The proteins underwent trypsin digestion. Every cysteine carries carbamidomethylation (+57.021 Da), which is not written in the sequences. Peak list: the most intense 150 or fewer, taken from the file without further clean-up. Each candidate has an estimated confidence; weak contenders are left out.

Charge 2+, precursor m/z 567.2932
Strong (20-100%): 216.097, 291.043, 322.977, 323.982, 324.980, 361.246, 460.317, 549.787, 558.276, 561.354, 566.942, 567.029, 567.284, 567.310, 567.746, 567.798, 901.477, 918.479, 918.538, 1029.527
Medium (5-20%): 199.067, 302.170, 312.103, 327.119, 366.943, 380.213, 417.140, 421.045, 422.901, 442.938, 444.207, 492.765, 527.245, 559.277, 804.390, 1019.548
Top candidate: NTNENTVTLK (99%)
Modifications: none | Precursor mass error: -0.5 ppm | Matched intensity: 29% | Stretches of unproven order: N3-N5, T8-K10
Peak assignments: 361.25 (y3), 460.32 (y4), 561.35 (y5), 918.48 (y8), 1019.55 (y9), 216.10 (b2), 901.48 (y8-NH3), 302.17 (int. TVT), 444.21 (int. ENTV)